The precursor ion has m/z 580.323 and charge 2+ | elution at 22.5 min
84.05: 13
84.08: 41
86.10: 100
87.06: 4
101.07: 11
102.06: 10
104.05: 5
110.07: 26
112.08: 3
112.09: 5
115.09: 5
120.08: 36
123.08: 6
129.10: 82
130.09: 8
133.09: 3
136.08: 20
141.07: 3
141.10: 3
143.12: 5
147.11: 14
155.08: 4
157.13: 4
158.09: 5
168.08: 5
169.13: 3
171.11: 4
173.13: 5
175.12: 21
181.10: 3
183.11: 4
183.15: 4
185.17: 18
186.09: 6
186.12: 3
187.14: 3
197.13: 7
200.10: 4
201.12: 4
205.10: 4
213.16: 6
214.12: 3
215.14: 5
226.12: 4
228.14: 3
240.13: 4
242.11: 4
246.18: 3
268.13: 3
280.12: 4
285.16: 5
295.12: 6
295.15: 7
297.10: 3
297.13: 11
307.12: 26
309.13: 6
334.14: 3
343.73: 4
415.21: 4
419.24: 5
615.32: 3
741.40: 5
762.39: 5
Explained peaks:
147.11  y(1) +K
415.21  y(3) +HM
615.32  y(5) +SL
762.39  y(6) +F
186.09  b(2) +QG
285.16  b(3) +V
129.10  y(1)-H2O
130.09  y(1)-NH3
168.08  b(2)-H2O
268.13  b(3)-NH3
101.07  a(1)
158.09  a(2)
84.05  imm(Q-NH3)
84.08  imm(K-NH3)
86.10  imm(L/I)
104.05  imm(M)
110.07  imm(H)
120.08  imm(F)
Best candidate: QGVLFSLHMK
Match probability: 98%
Also possible: n/a
Mods: none; Chemical formula: C53H86N14O13S; Calculated monoisotopic mass: 1158.6219 Da; Intensity explained: 58%; Backbone bonds with an ion: 6 of 9; Source protein: Isocitrate dehydrogenase [NADP] (idh, A0A0K2G8E9); Order not fixed by the main ion series: Q1-G2, S6-L7, H8-M9

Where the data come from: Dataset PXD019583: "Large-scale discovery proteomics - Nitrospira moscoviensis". Origin (species): Nitrospira moscoviensis. Experimental condition: strain: M-1; genome: NZ_CP011801.1; material: cells; medium: NOB mineral salts medium with nitrite; setting: membrane bioreactor, steady state; extract: membrane protein fraction (DDM solubilised). Digest: trypsin. Instrument = Q Exactive.